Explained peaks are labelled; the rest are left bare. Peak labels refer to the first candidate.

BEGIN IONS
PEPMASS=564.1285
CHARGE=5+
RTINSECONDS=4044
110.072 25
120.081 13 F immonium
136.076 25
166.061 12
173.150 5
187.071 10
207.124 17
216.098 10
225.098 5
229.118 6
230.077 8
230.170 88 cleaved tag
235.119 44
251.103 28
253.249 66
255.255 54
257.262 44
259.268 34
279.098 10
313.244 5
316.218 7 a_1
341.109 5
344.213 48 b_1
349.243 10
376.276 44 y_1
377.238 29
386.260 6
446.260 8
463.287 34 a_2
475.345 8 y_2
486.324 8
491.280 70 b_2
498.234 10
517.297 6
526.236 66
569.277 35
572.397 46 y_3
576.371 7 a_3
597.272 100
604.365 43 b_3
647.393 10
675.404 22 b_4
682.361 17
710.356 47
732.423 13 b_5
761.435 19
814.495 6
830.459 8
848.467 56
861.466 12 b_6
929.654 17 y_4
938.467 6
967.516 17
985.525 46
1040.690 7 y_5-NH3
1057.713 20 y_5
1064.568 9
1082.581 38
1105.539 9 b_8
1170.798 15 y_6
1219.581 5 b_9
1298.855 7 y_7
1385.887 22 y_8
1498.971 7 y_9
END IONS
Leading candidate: (tmt)-NFLAGEEDNVISQIQK(tmt)PVK(tmt)
ID confidence: high, 99%
Elemental formula: C118[13C]12H213N28[15N]3O37
Precursor error: +0.3 ppm
Intensity explained: 37%
Cleavages seen: 17 of 18
Measured neutral mass: 2815.606 Da
Residues whose order the peaks leave open: E7-D8

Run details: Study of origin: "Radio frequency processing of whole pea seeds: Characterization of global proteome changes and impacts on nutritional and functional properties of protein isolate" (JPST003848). The origin of the sample is Lathyrus oleraceus subsp. oleraceus. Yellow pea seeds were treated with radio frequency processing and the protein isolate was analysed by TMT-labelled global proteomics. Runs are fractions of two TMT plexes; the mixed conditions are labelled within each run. Recorded for this sample: material: seed protein isolate. The peptides come from proteins digested with trypsin. Instrument for these spectra: Q Exactive.